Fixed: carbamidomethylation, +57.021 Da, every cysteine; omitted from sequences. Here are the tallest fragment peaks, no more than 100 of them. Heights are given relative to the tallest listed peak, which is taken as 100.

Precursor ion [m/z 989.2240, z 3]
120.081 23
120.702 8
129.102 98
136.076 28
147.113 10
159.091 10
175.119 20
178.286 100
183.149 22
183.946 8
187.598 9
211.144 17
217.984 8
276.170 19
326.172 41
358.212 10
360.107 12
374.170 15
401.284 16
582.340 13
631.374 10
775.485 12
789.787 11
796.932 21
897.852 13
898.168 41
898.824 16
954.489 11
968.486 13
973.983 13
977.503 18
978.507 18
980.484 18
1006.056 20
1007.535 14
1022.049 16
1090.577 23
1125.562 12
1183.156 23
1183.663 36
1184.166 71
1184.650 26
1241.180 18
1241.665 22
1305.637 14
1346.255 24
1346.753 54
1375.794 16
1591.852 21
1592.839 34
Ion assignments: [(175.12, "y1"), (401.28, "y3"), (977.50, "y8"), (1090.58, "y9"), (1591.85, "y13"), (1183.16, "y20^2+"), (276.17, "b2"), (631.37, "b11^2+"), (120.08, "imm(F)"), (978.51, "y8 isotope"), (1183.66, "y20^2+ isotope"), (1184.17, "y20^2+ 2nd isotope")]
Matches:
1. KFPLDPLITHVLPFEKINEAFDLLR (90%)
Formula: C142H221N33O36
Theoretical neutral mass: 2964.6477 Da
Mass error: +0.8 ppm
Explained intensity: 26%
Cleavages seen: 8 of 24
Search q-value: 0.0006
Protein: Alcohol dehydrogenase 1 (Adh1, P00329)
Location: 340-364
Observed mass: 2964.650 Da
Stretches of unproven order: K1-F2, P3-D5, P6-V11, P13-K16, N18-D22

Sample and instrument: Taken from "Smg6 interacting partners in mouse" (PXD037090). Source species: Mus musculus. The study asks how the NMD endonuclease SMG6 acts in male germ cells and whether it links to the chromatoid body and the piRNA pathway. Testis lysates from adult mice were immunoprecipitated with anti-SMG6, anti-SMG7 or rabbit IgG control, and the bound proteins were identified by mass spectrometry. Digestion protease: trypsin. Mass spectrometer LTQ Orbitrap Elite, fragmentation HCD.